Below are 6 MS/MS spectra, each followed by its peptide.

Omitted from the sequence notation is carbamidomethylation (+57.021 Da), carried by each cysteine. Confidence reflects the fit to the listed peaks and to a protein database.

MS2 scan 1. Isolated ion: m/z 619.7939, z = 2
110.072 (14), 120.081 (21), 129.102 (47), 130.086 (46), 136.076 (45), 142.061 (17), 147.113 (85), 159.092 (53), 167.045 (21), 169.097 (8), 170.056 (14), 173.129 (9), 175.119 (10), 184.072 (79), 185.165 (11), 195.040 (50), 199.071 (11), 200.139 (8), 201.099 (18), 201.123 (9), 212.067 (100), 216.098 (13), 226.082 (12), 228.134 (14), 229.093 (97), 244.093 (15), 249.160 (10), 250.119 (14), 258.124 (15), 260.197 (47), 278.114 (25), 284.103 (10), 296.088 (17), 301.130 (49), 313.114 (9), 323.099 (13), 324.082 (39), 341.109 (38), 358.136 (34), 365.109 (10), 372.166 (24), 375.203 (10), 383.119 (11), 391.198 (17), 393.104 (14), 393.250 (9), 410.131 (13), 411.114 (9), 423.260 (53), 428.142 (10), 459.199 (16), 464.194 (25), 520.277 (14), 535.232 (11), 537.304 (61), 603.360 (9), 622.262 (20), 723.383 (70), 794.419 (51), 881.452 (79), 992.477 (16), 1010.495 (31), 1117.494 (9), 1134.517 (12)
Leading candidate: NNESAWNYLK
Match confidence: 0.99
Modifications: none
Error: +0.4 ppm
Fragment ions:
110.072 14 ?
120.081 21 ?
129.102 47 y1-18
130.086 46 y1-17
136.076 45 Y immonium
142.061 17 ?
147.113 85 y1
159.092 53 W immonium
167.045 21 ?
169.097 8 ?
170.056 14 ?
173.129 9 ?
175.119 10 ?
184.072 79 ?
185.165 11 ?
195.040 50 ?
199.071 11 ?
200.139 8 ?
201.099 18 a2
201.123 9 ?
212.067 100 b2-17
216.098 13 NE-28 internal
226.082 12 NE-18 internal
228.134 14 ?
229.093 97 b2
244.093 15 NE internal
249.160 10 ?
250.119 14 NY-28 internal
258.124 15 AW internal
260.197 47 y2
278.114 25 NY internal
284.103 10 ?
296.088 17 ?
301.130 49 WN internal
313.114 9 ?
323.099 13 ?
324.082 39 ?
341.109 38 b3-17
358.136 34 b3
365.109 10 ?
372.166 24 AWN internal
375.203 10 ?
383.119 11 ?
391.198 17 NYL internal
393.104 14 ?
393.250 9 ?
410.131 13 ?
411.114 9 ?
423.260 53 y3
428.142 10 b4-17
459.199 16 SAWN internal
464.194 25 WNY internal
520.277 14 y4-17
535.232 11 AWNY internal
537.304 61 y4
603.360 9 ?
622.262 20 ?
723.383 70 y5
794.419 51 y6
881.452 79 y7
992.477 16 y8-18
1010.495 31 y8
1117.494 9 ?
1134.517 12 ?

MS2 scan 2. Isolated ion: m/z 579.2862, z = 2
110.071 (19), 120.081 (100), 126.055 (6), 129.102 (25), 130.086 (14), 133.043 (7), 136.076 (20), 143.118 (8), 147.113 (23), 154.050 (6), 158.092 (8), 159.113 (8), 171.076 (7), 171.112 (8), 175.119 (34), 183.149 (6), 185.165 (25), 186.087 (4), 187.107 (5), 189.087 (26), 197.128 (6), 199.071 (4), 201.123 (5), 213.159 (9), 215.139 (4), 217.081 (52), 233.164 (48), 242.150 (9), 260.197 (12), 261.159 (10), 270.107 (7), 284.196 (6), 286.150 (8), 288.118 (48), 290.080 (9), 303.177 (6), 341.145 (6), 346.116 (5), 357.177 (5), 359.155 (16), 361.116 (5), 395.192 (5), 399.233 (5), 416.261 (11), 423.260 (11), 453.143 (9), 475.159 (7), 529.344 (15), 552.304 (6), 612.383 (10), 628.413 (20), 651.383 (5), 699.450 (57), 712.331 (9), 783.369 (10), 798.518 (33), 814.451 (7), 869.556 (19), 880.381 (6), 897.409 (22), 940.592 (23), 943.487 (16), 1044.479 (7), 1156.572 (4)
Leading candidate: LFNACEYLK
Match confidence: 0.99
Modifications: only the fixed ones
Error: -0.7 ppm
Fragment ions:
110.071 19 ?
120.081 100 F immonium
126.055 6 ?
129.102 25 y1-18
130.086 14 y1-17
133.043 7 C(cam) immonium
136.076 20 Y immonium
143.118 8 ?
147.113 23 y1
154.050 6 ?
158.092 8 ?
159.113 8 ?
171.076 7 ?
171.112 8 ?
175.119 34 ?
183.149 6 ?
185.165 25 ?
186.087 4 ?
187.107 5 ?
189.087 26 ?
197.128 6 ?
199.071 4 ?
201.123 5 ?
213.159 9 ?
215.139 4 ?
217.081 52 ?
233.164 48 a2
242.150 9 ?
260.197 12 y2
261.159 10 b2
270.107 7 ?
284.196 6 ?
286.150 8 ?
288.118 48 ?
290.080 9 ?
303.177 6 ?
341.145 6 ?
346.116 5 NAC internal
357.177 5 ?
359.155 16 ?
361.116 5 ACE internal
395.192 5 ?
399.233 5 ?
416.261 11 ?
423.260 11 y3
453.143 9 CEY internal
475.159 7 NACE internal
529.344 15 ?
552.304 6 y4
612.383 10 ?
628.413 20 ?
651.383 5 ?
699.450 57 ?
712.331 9 y5
783.369 10 y6
798.518 33 ?
814.451 7 ?
869.556 19 ?
880.381 6 ?
897.409 22 y7
940.592 23 ?
943.487 16 ?
1044.479 7 y8
1156.572 4 ?

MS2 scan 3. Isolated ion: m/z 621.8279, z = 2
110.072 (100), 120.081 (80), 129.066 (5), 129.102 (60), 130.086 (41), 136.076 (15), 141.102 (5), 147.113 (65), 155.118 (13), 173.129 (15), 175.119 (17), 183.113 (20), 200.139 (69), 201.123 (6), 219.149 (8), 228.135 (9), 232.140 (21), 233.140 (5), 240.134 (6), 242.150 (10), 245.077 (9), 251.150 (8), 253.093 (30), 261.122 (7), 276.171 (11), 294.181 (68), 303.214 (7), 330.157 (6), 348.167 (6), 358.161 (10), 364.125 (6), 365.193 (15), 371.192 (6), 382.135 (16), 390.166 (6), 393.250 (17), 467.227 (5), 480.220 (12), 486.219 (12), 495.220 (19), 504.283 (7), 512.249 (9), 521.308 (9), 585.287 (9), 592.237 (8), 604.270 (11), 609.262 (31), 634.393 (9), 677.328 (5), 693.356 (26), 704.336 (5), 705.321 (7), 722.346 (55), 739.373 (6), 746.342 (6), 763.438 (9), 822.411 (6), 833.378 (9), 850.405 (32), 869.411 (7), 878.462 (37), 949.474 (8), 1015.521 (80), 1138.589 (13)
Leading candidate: NLHDEIQVFK
Match confidence: 0.99
Modifications: none
Error: +0.7 ppm
Fragment ions:
110.072 100 H immonium
120.081 80 F immonium
129.066 5 ?
129.102 60 y1-18
130.086 41 y1-17
136.076 15 ?
141.102 5 ?
147.113 65 y1
155.118 13 ?
173.129 15 ?
175.119 17 ?
183.113 20 ?
200.139 69 a2
201.123 6 ?
219.149 8 ?
228.135 9 b2
232.140 21 ?
233.140 5 ?
240.134 6 ?
242.150 10 IQ internal
245.077 9 DE internal
251.150 8 LH internal
253.093 30 HD internal
261.122 7 ?
276.171 11 y2-18
294.181 68 y2
303.214 7 ?
330.157 6 ?
348.167 6 b3-17
358.161 10 DEI internal
364.125 6 HDE-18 internal
365.193 15 b3
371.192 6 EIQ internal
382.135 16 HDE internal
390.166 6 ?
393.250 17 y3
467.227 5 ?
480.220 12 b4
486.219 12 DEIQ internal
495.220 19 LHDE internal
504.283 7 y4-17
512.249 9 ?
521.308 9 y4
585.287 9 ?
592.237 8 b5-17
604.270 11 ?
609.262 31 b5
634.393 9 y5
677.328 5 ?
693.356 26 ?
704.336 5 b6-18
705.321 7 b6-17
722.346 55 b6
739.373 6 ?
746.342 6 ?
763.438 9 y6
822.411 6 a7
833.378 9 b7-17
850.405 32 b7
869.411 7 ?
878.462 37 y7
949.474 8 b8
1015.521 80 y8
1138.589 13 ?

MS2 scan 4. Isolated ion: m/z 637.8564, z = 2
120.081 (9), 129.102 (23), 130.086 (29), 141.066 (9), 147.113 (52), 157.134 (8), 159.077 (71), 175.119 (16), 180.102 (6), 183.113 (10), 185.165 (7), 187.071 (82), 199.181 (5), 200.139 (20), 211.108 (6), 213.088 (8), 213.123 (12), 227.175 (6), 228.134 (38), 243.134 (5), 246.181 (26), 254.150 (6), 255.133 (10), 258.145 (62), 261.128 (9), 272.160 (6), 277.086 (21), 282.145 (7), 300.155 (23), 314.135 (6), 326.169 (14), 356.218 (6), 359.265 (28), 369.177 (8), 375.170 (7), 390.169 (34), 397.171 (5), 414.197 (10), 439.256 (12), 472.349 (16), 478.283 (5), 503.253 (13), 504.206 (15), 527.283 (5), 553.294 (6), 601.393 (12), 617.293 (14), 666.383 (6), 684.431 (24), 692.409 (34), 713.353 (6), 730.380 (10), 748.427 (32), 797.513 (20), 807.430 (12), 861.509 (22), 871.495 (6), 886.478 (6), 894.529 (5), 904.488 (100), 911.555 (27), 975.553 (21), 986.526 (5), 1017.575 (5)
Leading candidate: DALNIM[Oxidation]EILVK
Match confidence: 0.99
Modifications: oxidation on M6
Error: +2.4 ppm
Fragment ions:
120.081 9 ?
129.102 23 y1-18
130.086 29 y1-17
141.066 9 ?
147.113 52 y1
157.134 8 ?
159.077 71 a2
175.119 16 ?
180.102 6 ?
183.113 10 ?
185.165 7 ?
187.071 82 b2
199.181 5 ?
200.139 20 ?
211.108 6 ?
213.088 8 ?
213.123 12 ?
227.175 6 ?
228.134 38 ?
243.134 5 ?
246.181 26 y2
254.150 6 ?
255.133 10 ?
258.145 62 ?
261.128 9 ?
272.160 6 a3
277.086 21 ?
282.145 7 b3-18
300.155 23 b3
314.135 6 ?
326.169 14 ?
356.218 6 EIL internal
359.265 28 y3
369.177 8 ?
375.170 7 NIM[Oxidation] internal
390.169 34 IM[Oxidation]E internal
397.171 5 b4-17
414.197 10 b4
439.256 12 ?
472.349 16 y4
478.283 5 ?
503.253 13 IM[Oxidation]EI internal
504.206 15 ?
527.283 5 b5
553.294 6 ?
601.393 12 y5
617.293 14 ?
666.383 6 ?
684.431 24 y6-64
692.409 34 ?
713.353 6 ?
730.380 10 ?
748.427 32 y6
797.513 20 y7-64
807.430 12 ?
861.509 22 y7
871.495 6 ?
886.478 6 ?
894.529 5 ?
904.488 100 ?
911.555 27 y8-64
975.553 21 y8
986.526 5 ?
1017.575 5 ?

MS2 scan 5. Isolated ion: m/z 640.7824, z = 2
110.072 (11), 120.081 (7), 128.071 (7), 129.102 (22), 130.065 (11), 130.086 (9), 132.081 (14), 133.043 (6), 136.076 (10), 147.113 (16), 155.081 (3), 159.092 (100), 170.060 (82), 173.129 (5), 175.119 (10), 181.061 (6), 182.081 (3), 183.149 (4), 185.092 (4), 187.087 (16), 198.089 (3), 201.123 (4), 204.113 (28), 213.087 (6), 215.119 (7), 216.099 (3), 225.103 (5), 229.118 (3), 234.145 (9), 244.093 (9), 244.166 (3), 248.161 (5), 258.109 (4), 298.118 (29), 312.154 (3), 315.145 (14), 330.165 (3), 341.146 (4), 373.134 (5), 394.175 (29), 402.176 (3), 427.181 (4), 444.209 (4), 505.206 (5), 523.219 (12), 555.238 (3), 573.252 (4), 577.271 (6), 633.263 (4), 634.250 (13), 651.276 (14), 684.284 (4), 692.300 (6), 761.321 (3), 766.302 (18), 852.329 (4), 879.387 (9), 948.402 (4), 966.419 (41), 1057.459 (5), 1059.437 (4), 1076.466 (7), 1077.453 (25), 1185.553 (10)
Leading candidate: WQSLDQECSK
Match confidence: 0.99
Modifications: only the fixed ones
Error: -0.0 ppm
Fragment ions:
110.072 11 ?
120.081 7 ?
128.071 7 ?
129.102 22 y1-18
130.065 11 ?
130.086 9 y1-17
132.081 14 ?
133.043 6 C(cam) immonium
136.076 10 ?
147.113 16 y1
155.081 3 ?
159.092 100 W immonium
170.060 82 ?
173.129 5 SL-28 internal
175.119 10 ?
181.061 6 ?
182.081 3 ?
183.149 4 ?
185.092 4 ?
187.087 16 ?
198.089 3 QS-18 internal
201.123 4 SL internal
204.113 28 ?
213.087 6 ?
215.119 7 ?
216.099 3 QS internal
225.103 5 ?
229.118 3 LD internal
234.145 9 y2
244.093 9 DQ internal
244.166 3 ?
248.161 5 ?
258.109 4 QE internal
298.118 29 b2-17
312.154 3 ?
315.145 14 b2
330.165 3 ?
341.146 4 ?
373.134 5 DQE internal
394.175 29 y3
402.176 3 b3
427.181 4 ?
444.209 4 QSLD internal
505.206 5 y4-18
523.219 12 y4
555.238 3 ?
573.252 4 ?
577.271 6 ?
633.263 4 y5-18
634.250 13 y5-17
651.276 14 y5
684.284 4 ?
692.300 6 ?
761.321 3 ?
766.302 18 y6
852.329 4 ?
879.387 9 y7
948.402 4 y8-18
966.419 41 y8
1057.459 5 ?
1059.437 4 ?
1076.466 7 y9-18
1077.453 25 y9-17
1185.553 10 ?

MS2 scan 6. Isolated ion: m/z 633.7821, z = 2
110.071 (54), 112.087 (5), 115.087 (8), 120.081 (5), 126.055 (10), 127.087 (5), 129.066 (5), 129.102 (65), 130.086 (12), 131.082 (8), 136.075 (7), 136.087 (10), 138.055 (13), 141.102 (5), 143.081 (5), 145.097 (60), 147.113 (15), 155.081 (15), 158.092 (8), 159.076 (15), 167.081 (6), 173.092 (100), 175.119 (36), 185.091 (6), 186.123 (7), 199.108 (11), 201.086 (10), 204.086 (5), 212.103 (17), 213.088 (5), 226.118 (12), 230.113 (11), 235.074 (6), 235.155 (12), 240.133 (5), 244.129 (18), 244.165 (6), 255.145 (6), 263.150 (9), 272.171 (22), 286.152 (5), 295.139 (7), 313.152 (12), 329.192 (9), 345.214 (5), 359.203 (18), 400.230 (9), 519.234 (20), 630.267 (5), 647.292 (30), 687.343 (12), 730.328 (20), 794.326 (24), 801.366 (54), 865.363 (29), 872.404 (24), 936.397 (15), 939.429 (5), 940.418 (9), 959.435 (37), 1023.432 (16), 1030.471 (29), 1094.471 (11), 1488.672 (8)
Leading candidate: TAASAAM[Oxidation]QCSPR
Match confidence: 0.99
Modifications: oxidation on M7
Error: +0.3 ppm
Fragment ions:
110.071 54 ?
112.087 5 R-17 immonium
115.087 8 AA-28 internal
120.081 5 ?
126.055 10 ?
127.087 5 ?
129.066 5 ?
129.102 65 ?
130.086 12 ?
131.082 8 AS-28 internal
136.075 7 ?
136.087 10 ?
138.055 13 ?
141.102 5 ?
143.081 5 AA internal
145.097 60 a2
147.113 15 ?
155.081 15 b2-18
158.092 8 y1-17
159.076 15 AS internal
167.081 6 SP-18 internal
173.092 100 b2
175.119 36 y1
185.091 6 SP internal
186.123 7 ?
199.108 11 ?
201.086 10 ?
204.086 5 ?
212.103 17 AAS-18 internal
213.088 5 ?
226.118 12 b3-18
230.113 11 AAS internal
235.074 6 ?
235.155 12 ?
240.133 5 ?
244.129 18 b3
244.165 6 ?
255.145 6 y2-17
263.150 9 ?
272.171 22 y2
286.152 5 ?
295.139 7 ?
313.152 12 b4-18
329.192 9 ?
345.214 5 ?
359.203 18 y3
400.230 9 ?
519.234 20 y4
630.267 5 y5-17
647.292 30 y5
687.343 12 ?
730.328 20 y6-64
794.326 24 y6
801.366 54 y7-64
865.363 29 y7
872.404 24 y8-64
936.397 15 y8
939.429 5 ?
940.418 9 ?
959.435 37 y9-64
1023.432 16 y9
1030.471 29 y10-64
1094.471 11 y10
1488.672 8 ?

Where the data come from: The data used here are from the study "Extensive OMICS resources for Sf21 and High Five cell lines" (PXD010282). Organisms in this study: Spodoptera frugiperda and Trichoplusia ni. Digestion: trypsin. Fragments with a clear isotope pattern were recalculated as singly charged ions.